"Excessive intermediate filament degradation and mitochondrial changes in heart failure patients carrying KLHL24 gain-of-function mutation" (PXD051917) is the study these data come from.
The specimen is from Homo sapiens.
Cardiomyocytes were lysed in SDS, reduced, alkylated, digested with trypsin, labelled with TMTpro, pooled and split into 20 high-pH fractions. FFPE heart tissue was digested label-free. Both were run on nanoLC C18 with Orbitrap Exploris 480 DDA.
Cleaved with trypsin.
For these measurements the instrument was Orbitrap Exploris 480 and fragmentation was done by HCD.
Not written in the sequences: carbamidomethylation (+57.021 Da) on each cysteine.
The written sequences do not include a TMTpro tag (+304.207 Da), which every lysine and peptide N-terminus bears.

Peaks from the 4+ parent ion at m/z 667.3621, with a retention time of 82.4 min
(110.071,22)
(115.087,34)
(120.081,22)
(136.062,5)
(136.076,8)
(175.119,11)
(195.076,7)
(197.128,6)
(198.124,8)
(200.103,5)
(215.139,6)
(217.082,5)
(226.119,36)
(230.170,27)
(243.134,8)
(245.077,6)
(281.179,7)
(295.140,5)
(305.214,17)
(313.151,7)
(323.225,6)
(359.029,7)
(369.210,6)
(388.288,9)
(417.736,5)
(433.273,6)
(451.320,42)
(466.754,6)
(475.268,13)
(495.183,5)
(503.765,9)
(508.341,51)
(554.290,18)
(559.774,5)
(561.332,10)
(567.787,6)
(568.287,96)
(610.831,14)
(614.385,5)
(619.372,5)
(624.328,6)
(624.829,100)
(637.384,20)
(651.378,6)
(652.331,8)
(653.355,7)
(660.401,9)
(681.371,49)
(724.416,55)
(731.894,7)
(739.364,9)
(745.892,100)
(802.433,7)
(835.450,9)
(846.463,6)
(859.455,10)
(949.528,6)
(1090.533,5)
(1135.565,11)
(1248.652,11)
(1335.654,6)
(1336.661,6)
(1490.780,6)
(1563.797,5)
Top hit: RDTQSNELIEINPQSEGK (very high)
Error: +0.9 ppm | Bond coverage: 11 of 17 | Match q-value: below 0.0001 | Protein's organism: Homo sapiens | Neutral mass: 2665.419 Da | Stretches of unproven order: R1-N6, P13-Q14
Assigned peaks: 451.32 y1 +K, 508.34 y2 +G, 637.38 y3 +E, 724.42 y4 +S, 949.53 y6 +PQ, 475.27 y6++, 653.36 y9++ +EIN, 503.77 b6++, 1135.57 b7 +E, 568.29 b7++, 1248.65 b8 +L, 624.83 b8++, 681.37 b9++ +I, 1490.78 b10 +E, 745.89 b10++, 802.43 b11++ +I, 859.46 b12++ +N, 619.37 y3-H2O, 835.45 y5-NH3, 417.74 y5-H2O++, 466.75 y6-NH3++, 559.77 b7-NH3++, 198.12 int PQ-CO, 215.14 int EL-CO, 217.08 int DT, 226.12 int PQ, 243.13 int EL, 295.14 int PQS-H2O, 313.15 int PQS, 305.21 intact tag